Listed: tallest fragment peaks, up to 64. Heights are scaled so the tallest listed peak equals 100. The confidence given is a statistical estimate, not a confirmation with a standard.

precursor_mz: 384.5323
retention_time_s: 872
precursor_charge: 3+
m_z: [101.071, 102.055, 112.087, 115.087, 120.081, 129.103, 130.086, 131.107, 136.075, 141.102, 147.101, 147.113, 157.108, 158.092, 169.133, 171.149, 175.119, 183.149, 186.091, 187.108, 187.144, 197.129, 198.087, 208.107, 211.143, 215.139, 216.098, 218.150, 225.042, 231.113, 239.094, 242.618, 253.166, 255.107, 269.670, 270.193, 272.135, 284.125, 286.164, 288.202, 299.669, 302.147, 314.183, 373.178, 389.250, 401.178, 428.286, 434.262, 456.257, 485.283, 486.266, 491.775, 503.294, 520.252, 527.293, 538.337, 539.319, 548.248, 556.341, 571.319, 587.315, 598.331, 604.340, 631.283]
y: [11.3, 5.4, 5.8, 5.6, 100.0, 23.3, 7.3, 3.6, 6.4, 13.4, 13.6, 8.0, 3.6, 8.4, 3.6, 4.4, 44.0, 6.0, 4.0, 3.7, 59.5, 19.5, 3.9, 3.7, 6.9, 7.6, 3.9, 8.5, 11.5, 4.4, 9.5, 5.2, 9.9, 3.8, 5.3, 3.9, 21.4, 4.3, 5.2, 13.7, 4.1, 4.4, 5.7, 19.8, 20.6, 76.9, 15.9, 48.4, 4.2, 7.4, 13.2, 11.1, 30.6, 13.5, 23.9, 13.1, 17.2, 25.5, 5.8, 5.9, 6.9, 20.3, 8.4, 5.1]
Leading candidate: RDEFTNTIR
Confidence: 99%
PTMs: none
Precursor mass error: +1.7 ppm
Intensity explained: 57%
Backbone bonds with an ion: 7 of 8
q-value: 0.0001
Organism: Chlamydomonas reinhardtii
Precursor neutral mass: 1150.575 Da
Marked peaks: 102.06 is E immonium, 112.09 is R-NH3 immonium, 120.08 is F immonium, 157.11 is y_1-H2O, 158.09 is y_1-NH3, 175.12 is y_1, 187.14 is int TI-CO, 197.13 is int TI-H2O, 198.09 is int TN-H2O, 215.14 is int TI, 216.10 is int TN, 255.11 is b_2-NH3, 270.19 is y_2-H2O, 272.14 is b_2, 288.20 is y_2, 389.25 is y_3, 401.18 is b_3, 485.28 is y_4-H2O, 486.27 is y_4-NH3, 503.29 is y_4, 520.25 is a_4, 548.25 is b_4, 587.32 is y_5-NH3, 604.34 is y_5, 631.28 is b_5-H2O

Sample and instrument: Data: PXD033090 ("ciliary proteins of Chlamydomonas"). The sample was obtained from Chlamydomonas reinhardtii. The sample: strain: 21gr (CC-1690, mt+); genotype: wild type; material: cilia. Enzyme used for proteolysis: trypsin. Fragmentation was carried out by HCD, with Q Exactive HF as the instrument.